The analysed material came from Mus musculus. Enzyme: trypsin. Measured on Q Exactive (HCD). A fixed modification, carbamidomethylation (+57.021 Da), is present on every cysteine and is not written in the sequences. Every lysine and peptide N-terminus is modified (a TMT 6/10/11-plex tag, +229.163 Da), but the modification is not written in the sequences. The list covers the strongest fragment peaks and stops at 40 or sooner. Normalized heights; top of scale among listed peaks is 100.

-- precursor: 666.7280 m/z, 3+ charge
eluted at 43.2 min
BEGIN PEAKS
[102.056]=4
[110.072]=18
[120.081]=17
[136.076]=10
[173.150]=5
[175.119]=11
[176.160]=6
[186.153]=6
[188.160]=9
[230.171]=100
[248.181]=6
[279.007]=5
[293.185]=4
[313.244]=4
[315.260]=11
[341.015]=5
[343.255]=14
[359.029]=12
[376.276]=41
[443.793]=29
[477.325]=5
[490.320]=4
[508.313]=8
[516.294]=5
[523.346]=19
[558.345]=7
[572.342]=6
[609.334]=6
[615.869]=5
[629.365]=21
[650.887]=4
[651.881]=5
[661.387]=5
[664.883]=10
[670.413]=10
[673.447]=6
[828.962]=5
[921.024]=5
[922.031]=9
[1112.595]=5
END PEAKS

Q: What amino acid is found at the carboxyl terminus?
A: K, lysine.

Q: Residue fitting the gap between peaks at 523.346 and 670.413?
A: The interval measures 147.067 and matches phenylalanine (F), residue mass 147.068.

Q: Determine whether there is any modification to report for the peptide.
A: None.

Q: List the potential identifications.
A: IAKDEGANAFFK, 0.99

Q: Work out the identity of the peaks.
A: {"102.06": "immonium E", "120.08": "immonium F", "230.17": "whole tag", "315.26": "a1", "343.26": "b1", "376.28": "y1", "443.79": "b4²⁺", "508.31": "b5²⁺", "523.35": "y2", "572.34": "b7²⁺", "629.37": "b8²⁺", "664.88": "b9²⁺", "670.41": "y3", "1112.60": "y8"}

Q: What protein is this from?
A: ADP/ATP translocase 1 (Slc25a4, P48962), residues 261 to 272.

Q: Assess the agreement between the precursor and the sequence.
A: Using the theoretical m/z of 666.7258, one obtains an error of +3.4 ppm.

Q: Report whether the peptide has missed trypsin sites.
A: Missed after K3; count 1.

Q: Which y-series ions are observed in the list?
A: y1, y2, y3 and y8.